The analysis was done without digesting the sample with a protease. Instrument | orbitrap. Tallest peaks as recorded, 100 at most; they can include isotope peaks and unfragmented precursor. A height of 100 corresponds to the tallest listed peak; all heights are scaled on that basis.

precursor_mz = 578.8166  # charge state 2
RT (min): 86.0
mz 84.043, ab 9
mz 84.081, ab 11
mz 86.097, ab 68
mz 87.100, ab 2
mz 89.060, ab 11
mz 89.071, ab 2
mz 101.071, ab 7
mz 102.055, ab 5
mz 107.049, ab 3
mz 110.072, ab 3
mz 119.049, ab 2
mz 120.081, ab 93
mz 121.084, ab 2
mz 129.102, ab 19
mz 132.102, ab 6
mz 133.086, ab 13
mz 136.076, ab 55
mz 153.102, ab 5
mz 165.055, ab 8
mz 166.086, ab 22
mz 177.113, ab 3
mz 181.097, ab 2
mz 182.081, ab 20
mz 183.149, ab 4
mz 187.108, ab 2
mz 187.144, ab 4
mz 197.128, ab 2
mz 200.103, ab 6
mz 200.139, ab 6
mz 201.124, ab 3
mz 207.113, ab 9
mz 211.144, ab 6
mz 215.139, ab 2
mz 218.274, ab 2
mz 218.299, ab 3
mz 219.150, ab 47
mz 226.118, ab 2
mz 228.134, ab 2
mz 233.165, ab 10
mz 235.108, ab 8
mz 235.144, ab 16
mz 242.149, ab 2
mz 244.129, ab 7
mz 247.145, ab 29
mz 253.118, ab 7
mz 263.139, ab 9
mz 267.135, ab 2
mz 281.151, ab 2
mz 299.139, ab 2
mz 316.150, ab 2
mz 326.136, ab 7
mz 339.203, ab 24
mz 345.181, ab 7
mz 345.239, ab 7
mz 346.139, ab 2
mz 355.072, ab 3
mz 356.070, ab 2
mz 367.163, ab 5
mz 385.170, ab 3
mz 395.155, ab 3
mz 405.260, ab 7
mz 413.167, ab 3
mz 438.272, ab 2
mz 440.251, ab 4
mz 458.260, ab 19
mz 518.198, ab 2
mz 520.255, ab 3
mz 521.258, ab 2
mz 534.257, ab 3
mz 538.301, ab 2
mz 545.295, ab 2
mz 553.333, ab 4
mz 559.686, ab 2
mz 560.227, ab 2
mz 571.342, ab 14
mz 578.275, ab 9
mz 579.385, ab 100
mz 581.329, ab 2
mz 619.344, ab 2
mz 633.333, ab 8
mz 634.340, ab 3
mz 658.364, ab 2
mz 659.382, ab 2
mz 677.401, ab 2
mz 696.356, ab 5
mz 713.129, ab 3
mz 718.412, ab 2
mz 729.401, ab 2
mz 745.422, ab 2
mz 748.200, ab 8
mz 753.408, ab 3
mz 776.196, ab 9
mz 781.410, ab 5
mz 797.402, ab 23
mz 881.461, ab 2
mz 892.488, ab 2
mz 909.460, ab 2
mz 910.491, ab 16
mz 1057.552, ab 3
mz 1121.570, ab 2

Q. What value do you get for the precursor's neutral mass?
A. The m/z less the proton mass (1.00728), all multiplied by 2, is 1155.619 Da.

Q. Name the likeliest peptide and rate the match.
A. VFITDKISSF
Match probability: 0.99
Could also be: none close

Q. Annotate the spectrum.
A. 120.081 (imm. F), 86.097 (imm. L/I), 219.150 (a2), 247.145 (b2), 797.402 (y7), 166.086 (y1), 458.260 (ITDK internal), 910.491 (y8), 84.081 (imm. K-NH3), 235.108 (y2-H2O), 244.129 (DK internal), 253.118 (y2), 696.356 (y6), 187.144 (IT-CO internal), 201.124 (IS internal), 1057.552 (y9), 87.100 (imm. L/I isotope), 215.139 (IT internal), 581.329 (y5), 197.128 (IT-H2O internal), 121.084 (imm. F isotope)